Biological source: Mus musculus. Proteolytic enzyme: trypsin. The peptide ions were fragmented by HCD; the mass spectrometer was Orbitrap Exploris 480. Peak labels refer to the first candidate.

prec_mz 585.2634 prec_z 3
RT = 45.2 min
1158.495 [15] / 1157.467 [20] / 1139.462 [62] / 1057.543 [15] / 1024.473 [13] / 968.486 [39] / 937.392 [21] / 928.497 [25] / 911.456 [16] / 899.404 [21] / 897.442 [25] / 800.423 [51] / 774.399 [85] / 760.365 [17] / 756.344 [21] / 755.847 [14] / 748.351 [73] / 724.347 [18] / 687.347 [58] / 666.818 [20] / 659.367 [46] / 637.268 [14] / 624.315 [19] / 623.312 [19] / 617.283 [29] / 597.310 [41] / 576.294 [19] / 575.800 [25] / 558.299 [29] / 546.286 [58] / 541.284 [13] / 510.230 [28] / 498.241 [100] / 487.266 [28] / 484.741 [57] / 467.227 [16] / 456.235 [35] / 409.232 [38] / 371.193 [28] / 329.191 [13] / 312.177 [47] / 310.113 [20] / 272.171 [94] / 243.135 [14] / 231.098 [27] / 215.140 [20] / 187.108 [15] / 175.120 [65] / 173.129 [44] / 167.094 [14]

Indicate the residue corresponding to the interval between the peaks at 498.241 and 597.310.
The separation is 99.069, consistent with valine (V) at residue mass 99.068.

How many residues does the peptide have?
Peptide length = 14 residues.

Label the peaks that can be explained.
y1 = 175.120 | y2 = 312.177 | y4 = 498.241 | y5 = 597.310 | y10^2+ = 617.283 | y11^2+ = 666.818 | y12^2+ = 748.351 | b9 = 1157.467 | b9-18 = 1139.462 | a2 = 231.098

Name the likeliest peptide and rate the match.
EEYVRYDSDVGEHR (confidence 0.99)
Likely co-fragmented peptide: IEQIEAGTPGR [z=2] - b2 = 243.135 | y3 = 329.191 | b3 = 371.193 | y6 = 558.299 | y8 = 800.423